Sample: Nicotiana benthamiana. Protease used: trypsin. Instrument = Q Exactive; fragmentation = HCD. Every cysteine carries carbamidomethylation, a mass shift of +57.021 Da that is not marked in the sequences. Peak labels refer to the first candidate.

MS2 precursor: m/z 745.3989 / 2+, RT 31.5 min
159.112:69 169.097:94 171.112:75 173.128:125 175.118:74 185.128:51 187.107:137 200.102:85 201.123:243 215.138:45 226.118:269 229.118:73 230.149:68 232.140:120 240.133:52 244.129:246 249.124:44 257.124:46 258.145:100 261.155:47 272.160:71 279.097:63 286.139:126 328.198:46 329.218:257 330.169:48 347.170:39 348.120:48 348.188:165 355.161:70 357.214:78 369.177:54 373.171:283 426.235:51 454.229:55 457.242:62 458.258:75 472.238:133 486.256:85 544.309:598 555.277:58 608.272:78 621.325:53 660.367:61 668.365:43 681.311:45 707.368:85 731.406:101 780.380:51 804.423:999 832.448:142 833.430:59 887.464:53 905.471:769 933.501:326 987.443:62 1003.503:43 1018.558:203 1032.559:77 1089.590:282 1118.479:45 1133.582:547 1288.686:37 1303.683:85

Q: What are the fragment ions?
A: 159.112 a2, 169.097 b2-H2O, 171.112 internal-GI, 187.107 b2, 201.123 internal-ID-CO, 215.138 internal-IT, 226.118 b3-H2O, 229.118 internal-ID, 240.133 internal-SGI-H2O, 244.129 b3, 258.145 internal-SGI, 261.155 y3, 286.139 internal-GID, 329.218 a4, 348.188 y4, 357.214 b4, 373.171 internal-SGID, 454.229 b5-H2O, 457.242 internal-PYPV, 472.238 b5, 544.309 y6, 668.365 b7-H2O, 707.368 y7, 804.423 y8, 887.464 y9-H2O, 905.471 y9, 1018.558 y10, 1133.582 y11, 1303.683 y13

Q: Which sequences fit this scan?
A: VSGIDITPYPVSGGK, probability 99%

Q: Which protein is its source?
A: Phosphatidylglycerol/phosphatidylinositol transfer protein DDB_G0282179 isoform X1 (LOC104210839, A0A1U7UPR6, Nicotiana sylvestris), residues 43 to 57 (not unique: other genes encoding it, 1).

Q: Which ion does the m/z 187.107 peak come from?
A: At m/z 187.107 the ion is b2, which denotes the first 2 residues (VS), charge 1+.